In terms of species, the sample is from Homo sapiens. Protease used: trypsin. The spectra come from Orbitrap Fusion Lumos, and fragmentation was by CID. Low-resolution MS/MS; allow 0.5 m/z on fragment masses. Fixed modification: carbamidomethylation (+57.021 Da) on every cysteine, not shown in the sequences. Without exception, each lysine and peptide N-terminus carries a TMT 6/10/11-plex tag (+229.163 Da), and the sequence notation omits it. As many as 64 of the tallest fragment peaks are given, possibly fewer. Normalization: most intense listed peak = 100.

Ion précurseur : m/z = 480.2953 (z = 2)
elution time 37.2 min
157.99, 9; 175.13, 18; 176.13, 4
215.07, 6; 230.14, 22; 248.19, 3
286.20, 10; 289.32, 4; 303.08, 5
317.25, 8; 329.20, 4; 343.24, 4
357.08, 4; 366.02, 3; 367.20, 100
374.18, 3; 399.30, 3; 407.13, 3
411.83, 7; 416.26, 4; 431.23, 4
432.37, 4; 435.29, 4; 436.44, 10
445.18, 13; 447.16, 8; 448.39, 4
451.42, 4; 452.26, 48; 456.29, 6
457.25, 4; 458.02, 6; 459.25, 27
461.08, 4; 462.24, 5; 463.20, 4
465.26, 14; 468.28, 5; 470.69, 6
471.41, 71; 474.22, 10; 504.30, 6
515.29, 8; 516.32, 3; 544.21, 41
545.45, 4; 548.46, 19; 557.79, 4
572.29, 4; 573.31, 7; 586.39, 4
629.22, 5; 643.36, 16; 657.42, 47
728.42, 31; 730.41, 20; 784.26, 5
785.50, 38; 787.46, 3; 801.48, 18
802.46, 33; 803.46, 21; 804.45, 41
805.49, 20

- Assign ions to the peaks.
  175.13 → y1 +R
303.08 → y3 +AG
416.26 → y4 +L
515.29 → y5 +V
586.39 → y6 +A
643.36 → y7 +G
317.25 → b1 +S
374.18 → b2 +G
445.18 → b3 +A
544.21 → b4 +V
657.42 → b5 +L
728.42 → b6 +A
785.50 → b7 +G
157.99 → y1-NH3
215.07 → y2-NH3
286.20 → y3-NH3
399.30 → y4-NH3
471.41 → precursor-H2O²⁺

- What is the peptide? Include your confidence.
  1. SGAVLAGR [99%]